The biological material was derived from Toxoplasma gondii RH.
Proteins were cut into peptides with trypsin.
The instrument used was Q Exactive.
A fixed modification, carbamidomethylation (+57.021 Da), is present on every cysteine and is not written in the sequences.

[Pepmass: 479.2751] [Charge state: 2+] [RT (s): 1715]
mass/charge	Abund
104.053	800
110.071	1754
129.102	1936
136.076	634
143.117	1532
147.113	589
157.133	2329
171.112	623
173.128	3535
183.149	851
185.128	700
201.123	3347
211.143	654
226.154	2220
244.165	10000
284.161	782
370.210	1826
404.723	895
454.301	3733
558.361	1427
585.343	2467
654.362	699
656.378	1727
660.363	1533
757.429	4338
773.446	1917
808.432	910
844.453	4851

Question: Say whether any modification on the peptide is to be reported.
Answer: No, none to report.

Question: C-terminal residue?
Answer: Lysine, symbol K.

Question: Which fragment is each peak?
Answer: 147.113 y1, 244.165 y2, 454.301 y4, 585.343 y5, 656.378 y6, 757.429 y7, 844.453 y8, 201.123 b2, 129.102 y1-18, 226.154 y2-18, 370.210 y7-18^2, 284.161 b3-18, 173.128 a2, 183.149 internal PI-28, 211.143 internal PI, 104.053 immonium M

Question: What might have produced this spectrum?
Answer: {"ISTAMPIPK": "99%"}

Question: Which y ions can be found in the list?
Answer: y1, y2, y4, y5, y6, y7 and y8.

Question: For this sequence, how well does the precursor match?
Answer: That is an error of -0.9 ppm, since the calculated m/z is 479.2755.

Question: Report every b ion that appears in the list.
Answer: b2.